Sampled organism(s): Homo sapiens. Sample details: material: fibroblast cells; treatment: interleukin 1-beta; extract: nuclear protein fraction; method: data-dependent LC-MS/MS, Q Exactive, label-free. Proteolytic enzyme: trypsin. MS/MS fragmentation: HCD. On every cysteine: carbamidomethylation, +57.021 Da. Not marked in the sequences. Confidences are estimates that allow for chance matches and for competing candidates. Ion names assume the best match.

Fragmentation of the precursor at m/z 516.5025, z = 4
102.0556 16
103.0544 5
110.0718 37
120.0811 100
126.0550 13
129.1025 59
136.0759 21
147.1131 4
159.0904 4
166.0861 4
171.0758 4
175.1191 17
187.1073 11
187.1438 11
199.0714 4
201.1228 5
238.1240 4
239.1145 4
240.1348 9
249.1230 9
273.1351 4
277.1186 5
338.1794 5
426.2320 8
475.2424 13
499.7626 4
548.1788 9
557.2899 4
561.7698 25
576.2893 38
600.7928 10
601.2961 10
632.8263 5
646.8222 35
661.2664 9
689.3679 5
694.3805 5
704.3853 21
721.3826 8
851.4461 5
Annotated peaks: a1 = 102.06; imm H = 110.07; imm F = 120.08; imm Y = 136.08; y1 = 175.12; b2-H2O = 199.07; int LS = 201.12; y3(2+) = 238.12; int TH = 239.11; int EF-CO = 249.12; int EF = 277.12; y2 = 338.18; y6(2+) = 426.23; y3 = 475.24; y7(2+) = 499.76; y4 = 576.29; y9(2+) = 600.79; y9(2+)+i = 601.30; y5 = 704.39; y11(2+) = 721.38; y6 = 851.45
Peptide call: ESEFEKLSDFFKTHYR
Confidence: very high, 99%
Molecular formula: C95H135N23O29
Monoisotopic mass: 2061.9796 Da
From protein: FACT complex subunit SSRP1 (SSRP1, Q08945)
Location: 79-94
Order taken from the database: E1-E5, K6-L7, S8-D9